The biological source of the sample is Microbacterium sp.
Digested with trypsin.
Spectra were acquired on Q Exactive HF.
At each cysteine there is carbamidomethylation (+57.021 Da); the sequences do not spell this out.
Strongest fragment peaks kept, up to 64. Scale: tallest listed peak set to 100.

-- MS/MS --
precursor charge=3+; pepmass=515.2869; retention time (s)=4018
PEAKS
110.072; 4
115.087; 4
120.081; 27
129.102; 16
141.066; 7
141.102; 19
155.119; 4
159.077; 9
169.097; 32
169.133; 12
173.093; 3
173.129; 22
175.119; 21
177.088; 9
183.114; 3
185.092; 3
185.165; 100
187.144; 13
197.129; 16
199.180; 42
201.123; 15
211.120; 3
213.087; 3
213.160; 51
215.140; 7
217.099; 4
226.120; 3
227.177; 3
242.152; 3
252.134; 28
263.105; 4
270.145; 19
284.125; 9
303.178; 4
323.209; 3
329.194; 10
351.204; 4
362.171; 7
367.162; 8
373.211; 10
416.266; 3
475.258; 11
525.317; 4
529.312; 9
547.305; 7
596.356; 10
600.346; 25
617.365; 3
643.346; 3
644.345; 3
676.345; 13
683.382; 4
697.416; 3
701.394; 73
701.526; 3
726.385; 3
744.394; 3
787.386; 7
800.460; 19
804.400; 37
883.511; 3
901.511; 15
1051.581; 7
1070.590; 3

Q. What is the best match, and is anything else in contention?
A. IVFDPATVTARPVAS
Confidence: 0.99

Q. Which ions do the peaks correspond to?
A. y2 at 177.088; y4 at 373.211; y5 at 529.312; y6 at 600.346; y7 at 701.394; y7²⁺ at 351.204; y8 at 800.460; y9 at 901.511; b2 at 213.160; b4 at 475.258; b6 at 643.346; b7 at 744.394; y2-H2O at 159.077; y7-H2O at 683.382; y9-H2O at 883.511; y11-H2O at 1051.581; b7-H2O at 726.385; a2 at 185.165; int PA-CO at 141.102; int PA at 169.097; int PV-CO at 169.133; int AT at 173.093; int TV-CO at 173.129; int TV-H2O at 183.114; int DP-CO at 185.092; int PV at 197.129; int TV at 201.123; int DP at 213.087; int PAT-H2O at 252.134; int FD at 263.105; int PAT at 270.145; int DPA at 284.125; int TAR at 329.194; int VFD at 362.171; immonium F at 120.081

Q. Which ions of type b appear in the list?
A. b2, b4, b6 and b7.

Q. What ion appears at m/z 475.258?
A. m/z 475.258: b4, the first 4 residues (IVFD), charge 1+.